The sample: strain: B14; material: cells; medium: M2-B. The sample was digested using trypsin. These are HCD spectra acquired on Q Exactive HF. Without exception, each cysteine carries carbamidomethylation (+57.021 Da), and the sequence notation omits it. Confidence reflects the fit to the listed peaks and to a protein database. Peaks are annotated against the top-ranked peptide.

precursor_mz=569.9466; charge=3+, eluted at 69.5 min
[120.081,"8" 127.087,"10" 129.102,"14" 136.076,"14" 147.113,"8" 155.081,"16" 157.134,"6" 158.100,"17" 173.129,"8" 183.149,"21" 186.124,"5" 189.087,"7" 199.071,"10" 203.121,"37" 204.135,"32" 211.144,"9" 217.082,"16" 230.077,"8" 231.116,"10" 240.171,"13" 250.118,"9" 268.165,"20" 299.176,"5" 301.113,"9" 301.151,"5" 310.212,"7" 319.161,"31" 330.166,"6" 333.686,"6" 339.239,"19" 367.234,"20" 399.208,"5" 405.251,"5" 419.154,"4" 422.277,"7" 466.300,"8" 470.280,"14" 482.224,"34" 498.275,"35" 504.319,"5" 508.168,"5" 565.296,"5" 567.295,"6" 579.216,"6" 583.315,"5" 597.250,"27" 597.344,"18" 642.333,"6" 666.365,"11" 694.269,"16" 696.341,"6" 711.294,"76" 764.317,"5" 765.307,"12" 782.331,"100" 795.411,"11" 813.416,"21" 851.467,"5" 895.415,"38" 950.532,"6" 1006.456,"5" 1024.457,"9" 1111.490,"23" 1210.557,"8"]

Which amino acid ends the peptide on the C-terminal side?
Lysine, symbol K.

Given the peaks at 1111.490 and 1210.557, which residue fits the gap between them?
The residue matching the gap of 99.067 is valine (V), residue mass 99.068.

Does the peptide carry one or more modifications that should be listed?
Modifications to report: none.

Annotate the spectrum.
- internal GP-CO, 127.09
- y1-H2O, 129.10
- imm. Y, 136.08
- y1, 147.11
- internal GP, 155.08
- internal PI-CO, 183.15
- y2-H2O, 186.12
- internal SE-CO, 189.09
- internal SE-H2O, 199.07
- a2, 203.12
- y2, 204.14
- internal PI, 211.14
- internal SE, 217.08
- internal ND, 230.08
- b2, 231.12
- internal GPI, 268.17
- internal AND, 301.11
- y3-H2O, 301.15
- internal PIV, 310.21
- y3, 319.16
- internal SEL, 330.17
- internal VGPI, 367.23
- a5, 470.28
- y4, 482.22
- b5, 498.28
- internal NDYD, 508.17
- y5, 597.25
- b6, 597.34
- b7-H2O, 666.37
- y6-NH3, 694.27
- y6, 711.29
- y7-H2O, 764.32
- y7-NH3, 765.31
- y7, 782.33
- b8-H2O, 795.41
- b8, 813.42
- y8, 895.42
- y9-H2O, 1006.46
- y9, 1024.46
- y10, 1111.49
- y11, 1210.56

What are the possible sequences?
MVGPIVSELANDYDGK
Estimated probability: 99%

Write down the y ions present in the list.
y1, y2, y3, y4, y5, y6, y7, y8, y9, y10 and y11.

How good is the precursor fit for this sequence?
The mass error is -0.3 ppm, as the calculated m/z is 569.9468.

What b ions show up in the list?
b2, b5, b6 and b8.